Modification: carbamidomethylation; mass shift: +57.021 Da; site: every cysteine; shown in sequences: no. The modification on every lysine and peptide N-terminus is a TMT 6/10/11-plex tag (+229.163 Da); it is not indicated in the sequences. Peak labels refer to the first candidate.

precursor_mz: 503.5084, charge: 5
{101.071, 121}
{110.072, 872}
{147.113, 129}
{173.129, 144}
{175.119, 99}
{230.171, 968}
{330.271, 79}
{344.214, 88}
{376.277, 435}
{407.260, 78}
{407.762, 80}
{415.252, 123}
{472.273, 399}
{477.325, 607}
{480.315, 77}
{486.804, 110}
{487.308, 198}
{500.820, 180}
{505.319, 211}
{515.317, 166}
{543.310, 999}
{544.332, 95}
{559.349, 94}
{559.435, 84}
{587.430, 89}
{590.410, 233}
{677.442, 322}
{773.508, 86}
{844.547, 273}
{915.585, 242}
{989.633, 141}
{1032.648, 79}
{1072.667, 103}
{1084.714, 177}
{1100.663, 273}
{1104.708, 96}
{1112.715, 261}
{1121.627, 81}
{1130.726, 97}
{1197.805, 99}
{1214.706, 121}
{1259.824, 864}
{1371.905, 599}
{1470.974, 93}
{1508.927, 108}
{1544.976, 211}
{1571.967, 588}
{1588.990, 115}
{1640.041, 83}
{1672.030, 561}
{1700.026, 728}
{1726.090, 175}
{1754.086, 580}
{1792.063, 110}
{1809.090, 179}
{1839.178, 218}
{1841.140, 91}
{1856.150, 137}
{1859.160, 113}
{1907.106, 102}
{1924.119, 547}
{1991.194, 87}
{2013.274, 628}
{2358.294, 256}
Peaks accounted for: 230.171 cleaved tag, 110.072 imm. H, 1700.026 b9+, 477.325 y2+, 1571.967 b8+, 1672.030 a9+, 1924.119 b11+, 376.277 y1+, 677.442 y4+, 1100.663 b6+, 844.547 b3+, 915.585 b4+, 590.410 y3+, 1214.706 b7+, 101.071 imm. Q, 486.804 b5++, 1072.667 a6+, 1907.106 b11-NH3+, 587.430 b1+, 773.508 b2+, 559.435 a1+
Top hit: KWAAGQNKQHSITK - 99%
Modified residues: only the fixed ones
Calculated monoisotopic mass: 2512.5050 Da
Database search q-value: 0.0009
Protein match: Endothelial differentiation-related factor 1 (EDF1, O60869)
Position in protein: 43-56
Organism: Homo sapiens
Order not shown by the fragments: none

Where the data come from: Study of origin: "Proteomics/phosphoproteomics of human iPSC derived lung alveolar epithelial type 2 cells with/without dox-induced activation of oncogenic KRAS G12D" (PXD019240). Source species: Homo sapiens. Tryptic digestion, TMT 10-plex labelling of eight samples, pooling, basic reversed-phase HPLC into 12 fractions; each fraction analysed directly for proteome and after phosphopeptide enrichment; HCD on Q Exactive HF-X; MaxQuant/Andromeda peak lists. Sample conditions: strain: iPSC line with NKX2-1 GFP and SFTPC tdTomato reporters; material: iPSC-derived alveolar epithelial type 2 cells; genotype: doxycycline-inducible KRAS G12D in AAVS1; extract: whole proteome; tmt mix: doxycycline vs vehicle. Proteins were proteolysed with trypsin. The instrument in this experiment was Q Exactive HF-X. Multiply charged fragments may be listed at their singly charged m/z, since the data were charge-deconvoluted.